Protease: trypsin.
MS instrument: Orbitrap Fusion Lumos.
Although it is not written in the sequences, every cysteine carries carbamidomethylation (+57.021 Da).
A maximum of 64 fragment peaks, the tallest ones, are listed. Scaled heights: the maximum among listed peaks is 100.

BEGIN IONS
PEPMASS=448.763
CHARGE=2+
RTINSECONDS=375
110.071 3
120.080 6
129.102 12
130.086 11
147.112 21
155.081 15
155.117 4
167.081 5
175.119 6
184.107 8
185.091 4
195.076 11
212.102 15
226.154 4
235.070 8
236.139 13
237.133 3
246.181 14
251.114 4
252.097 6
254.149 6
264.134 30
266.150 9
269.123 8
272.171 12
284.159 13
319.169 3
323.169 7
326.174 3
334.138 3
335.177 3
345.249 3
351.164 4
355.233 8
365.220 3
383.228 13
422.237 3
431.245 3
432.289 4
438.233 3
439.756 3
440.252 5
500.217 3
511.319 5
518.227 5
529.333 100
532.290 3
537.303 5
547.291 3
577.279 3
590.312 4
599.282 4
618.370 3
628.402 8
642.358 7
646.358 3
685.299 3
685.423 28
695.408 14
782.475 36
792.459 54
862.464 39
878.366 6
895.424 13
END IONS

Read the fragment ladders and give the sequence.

The precursor, m/z 448.763 with charge state 2+, has neutral mass 895.511 Da.

Reading the y ions from the C-terminus, with water plus a proton (19.018) as the start:
y1 147.112: +128.094 = K
y2 246.181: +99.069 = V
y3 345.249: +99.068 = V
y5 529.333: +184.084 = a gap (could be P + S, in either order)
y6 628.402: +99.069 = V
y7 685.423: +57.021 = G
y8 782.475: +97.052 = P
Delta mass, final y ion to intact peptide (MH+): 114.04 = N

The b ions, taken from the N-terminus, build up from a proton (1.007):
b2 212.102: +211.095 = a gap (could be N + P, in either order)
b3 269.123: +57.021 = G

Result: NPGV{184.084}VVK, incomplete where a mass is shown.

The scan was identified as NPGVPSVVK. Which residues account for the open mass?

PS weighs 184.085, for the gap of 184.084.
Calculated mass 895.513 Da; observed 895.511 Da.

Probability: 99%
Interpreted peaks:
- 529.333: y5
- 782.475: y8
- 685.423: y7
- 147.112: y1
- 212.102: b2
- 155.081: PG internal
- 246.181: y2
- 284.159: VPS internal
- 383.228: y8-NH3 2+
- 129.102: y1-H2O
- 195.076: b2-NH3
- 130.086: y1-NH3
- 266.150: VPS-H2O internal
- 628.402: y6
- 269.123: b3
- 184.107: a2
- 254.149: PGV internal
- 252.097: b3-NH3
- 440.252: parent-NH3 2+
- 537.303: PGVPSV internal
- 511.319: y5-H2O
- 167.081: PS-H2O internal
- 185.091: PS internal
- 351.164: b4-NH3
- 251.114: b3-H2O
- 345.249: y3
- 439.756: parent-H2O 2+
- 438.233: PGVPS internal